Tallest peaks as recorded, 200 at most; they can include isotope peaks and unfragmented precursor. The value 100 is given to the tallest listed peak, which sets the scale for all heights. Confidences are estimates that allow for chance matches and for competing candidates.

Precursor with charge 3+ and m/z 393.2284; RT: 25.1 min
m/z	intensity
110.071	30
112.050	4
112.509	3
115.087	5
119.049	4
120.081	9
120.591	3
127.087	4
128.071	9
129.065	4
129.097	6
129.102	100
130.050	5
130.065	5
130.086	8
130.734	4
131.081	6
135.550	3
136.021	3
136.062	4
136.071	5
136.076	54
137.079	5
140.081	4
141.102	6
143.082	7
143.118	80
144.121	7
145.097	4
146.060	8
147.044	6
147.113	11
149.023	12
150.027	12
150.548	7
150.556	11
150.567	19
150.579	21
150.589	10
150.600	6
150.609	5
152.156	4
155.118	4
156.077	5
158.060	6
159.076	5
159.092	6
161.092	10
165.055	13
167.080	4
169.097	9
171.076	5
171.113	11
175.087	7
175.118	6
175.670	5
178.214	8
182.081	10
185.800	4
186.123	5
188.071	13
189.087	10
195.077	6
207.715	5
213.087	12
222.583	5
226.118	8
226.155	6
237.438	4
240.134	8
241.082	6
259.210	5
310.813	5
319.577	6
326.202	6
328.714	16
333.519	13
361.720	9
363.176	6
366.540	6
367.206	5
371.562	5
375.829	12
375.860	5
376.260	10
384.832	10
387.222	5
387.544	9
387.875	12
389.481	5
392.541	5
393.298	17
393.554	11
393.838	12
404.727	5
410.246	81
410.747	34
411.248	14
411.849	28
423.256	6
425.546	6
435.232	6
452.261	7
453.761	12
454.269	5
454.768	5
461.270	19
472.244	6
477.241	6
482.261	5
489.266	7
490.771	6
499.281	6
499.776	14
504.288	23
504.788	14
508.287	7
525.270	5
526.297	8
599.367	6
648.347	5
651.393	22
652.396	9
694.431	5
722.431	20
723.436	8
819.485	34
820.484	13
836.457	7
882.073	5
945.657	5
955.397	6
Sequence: GITSPAGKKRY [high, 99%]
Formula: C52H88N16O15 | Calculated monoisotopic mass: 1176.6615 Da | Precursor mass error: +1.6 ppm | Explained intensity: 34% | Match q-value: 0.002 | Source protein: Phosphoenolpyruvate carboxykinase [GTP], mitochondrial (PCK2, Q16822) | Observed mass: 1176.663 Da | Order not fixed by the main ion series: G1-I2, G7-R10
Peak identities:
136.076	Imm-Y
137.079	Imm-Y+i
143.118	a2
144.121	a2+i
171.113	b2
182.081	y1
226.118	PAG internal
326.202	y5^2
361.720	y6^2
387.222	parent-H2O^3
410.246	y7^2
410.747	y7^2+i
411.248	y7^2+2i
453.761	y8^2
504.288	y9^2
504.788	y9^2+i
651.393	y5
652.396	y5+i
722.431	y6
723.436	y6+i
819.485	y7
820.484	y7+i

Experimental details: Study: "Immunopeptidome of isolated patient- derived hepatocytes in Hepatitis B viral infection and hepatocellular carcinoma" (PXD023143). The biological source of the sample is Homo sapiens. The sample: extract: HLA-I bound peptides (immunoprecipitation). Enzyme: none (no digestion step). The instrument was Orbitrap Fusion Lumos, and the fragmentation method was HCD.